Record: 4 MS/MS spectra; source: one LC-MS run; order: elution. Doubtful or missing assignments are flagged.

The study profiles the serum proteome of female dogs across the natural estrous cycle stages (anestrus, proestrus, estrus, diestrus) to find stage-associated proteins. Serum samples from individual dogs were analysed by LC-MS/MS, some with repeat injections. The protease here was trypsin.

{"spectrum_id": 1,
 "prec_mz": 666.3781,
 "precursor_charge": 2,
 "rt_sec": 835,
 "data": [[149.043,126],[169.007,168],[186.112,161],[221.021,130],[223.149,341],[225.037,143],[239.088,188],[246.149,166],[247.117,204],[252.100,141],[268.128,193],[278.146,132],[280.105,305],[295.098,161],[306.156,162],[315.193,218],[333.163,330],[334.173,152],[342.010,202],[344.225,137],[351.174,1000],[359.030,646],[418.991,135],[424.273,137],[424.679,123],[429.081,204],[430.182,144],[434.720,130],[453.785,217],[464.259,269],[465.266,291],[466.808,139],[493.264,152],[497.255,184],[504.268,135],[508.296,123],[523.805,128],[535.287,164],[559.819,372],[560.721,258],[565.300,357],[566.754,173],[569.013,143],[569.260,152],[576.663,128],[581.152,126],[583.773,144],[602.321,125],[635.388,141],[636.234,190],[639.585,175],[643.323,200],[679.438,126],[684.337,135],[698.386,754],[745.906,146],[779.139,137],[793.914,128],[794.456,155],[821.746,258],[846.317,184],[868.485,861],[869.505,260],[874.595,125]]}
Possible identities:
* VNHIGLPSPIER - 90%
Calculated mass: 1330.7357 Da | Bond coverage: 4 of 11 | Order not fixed by the main ion series: V1-N2, G5-L6, P7-R12
Peak labels: 333.163 [b3-H2O], 351.174 [b3], 464.259 [b4], 559.819 [y10²⁺], 698.386 [y6], 794.456 [y7-NH3], 868.485 [y8]

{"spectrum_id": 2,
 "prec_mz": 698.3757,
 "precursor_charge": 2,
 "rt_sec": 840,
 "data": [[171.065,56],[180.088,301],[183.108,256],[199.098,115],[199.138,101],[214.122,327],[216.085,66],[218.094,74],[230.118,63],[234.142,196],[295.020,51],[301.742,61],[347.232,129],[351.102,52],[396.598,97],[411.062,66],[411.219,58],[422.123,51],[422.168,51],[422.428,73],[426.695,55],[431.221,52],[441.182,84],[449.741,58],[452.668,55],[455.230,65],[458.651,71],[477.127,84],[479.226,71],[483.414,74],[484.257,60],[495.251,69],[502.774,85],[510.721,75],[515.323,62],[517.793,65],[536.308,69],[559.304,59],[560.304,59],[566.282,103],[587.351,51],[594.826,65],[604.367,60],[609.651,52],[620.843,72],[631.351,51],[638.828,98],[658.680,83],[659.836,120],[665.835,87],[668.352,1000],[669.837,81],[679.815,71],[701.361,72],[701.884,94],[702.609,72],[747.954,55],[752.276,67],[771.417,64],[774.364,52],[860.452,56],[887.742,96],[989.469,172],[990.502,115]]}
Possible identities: no reliable match

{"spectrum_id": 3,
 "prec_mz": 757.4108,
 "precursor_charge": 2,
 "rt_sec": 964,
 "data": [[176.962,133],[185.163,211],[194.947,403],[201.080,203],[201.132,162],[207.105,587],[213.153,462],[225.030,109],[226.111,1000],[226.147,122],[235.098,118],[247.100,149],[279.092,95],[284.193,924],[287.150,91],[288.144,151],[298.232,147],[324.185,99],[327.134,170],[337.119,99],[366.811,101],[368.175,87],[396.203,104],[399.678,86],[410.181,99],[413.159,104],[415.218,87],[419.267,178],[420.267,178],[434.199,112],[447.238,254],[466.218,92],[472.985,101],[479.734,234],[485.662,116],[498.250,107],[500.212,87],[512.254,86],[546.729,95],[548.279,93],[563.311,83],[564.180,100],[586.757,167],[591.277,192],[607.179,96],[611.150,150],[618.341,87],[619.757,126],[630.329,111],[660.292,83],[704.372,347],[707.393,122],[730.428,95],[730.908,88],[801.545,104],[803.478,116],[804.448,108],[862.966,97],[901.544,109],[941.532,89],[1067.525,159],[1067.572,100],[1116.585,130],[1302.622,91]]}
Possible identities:
* LVAYYTVIGSSGQR - 90%
Calculated mass: 1512.7936 Da | Bond coverage: 5 of 13 | Order not fixed by the main ion series: L1-A3, Y5-V7, G9-S10, S11-R14
Peak labels: 185.163 [a2], 284.193 [b3], 447.238 [y4], 591.277 [y6], 704.372 [y7], 1067.525 [y10], 1067.572 [b10]

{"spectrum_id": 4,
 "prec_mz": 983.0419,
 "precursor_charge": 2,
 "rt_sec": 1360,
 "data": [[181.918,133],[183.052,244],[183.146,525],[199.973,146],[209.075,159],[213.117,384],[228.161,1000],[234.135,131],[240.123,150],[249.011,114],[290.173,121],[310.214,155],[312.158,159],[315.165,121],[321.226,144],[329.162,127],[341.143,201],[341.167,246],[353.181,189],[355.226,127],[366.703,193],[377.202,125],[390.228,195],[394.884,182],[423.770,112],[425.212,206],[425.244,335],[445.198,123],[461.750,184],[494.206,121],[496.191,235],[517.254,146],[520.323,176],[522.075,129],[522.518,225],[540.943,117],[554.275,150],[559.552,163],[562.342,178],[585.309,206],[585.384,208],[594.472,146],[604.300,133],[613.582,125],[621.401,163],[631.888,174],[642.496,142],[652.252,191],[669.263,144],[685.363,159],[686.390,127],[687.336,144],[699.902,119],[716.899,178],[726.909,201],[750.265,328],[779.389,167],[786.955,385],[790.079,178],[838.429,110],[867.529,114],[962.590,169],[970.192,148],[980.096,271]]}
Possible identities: unknown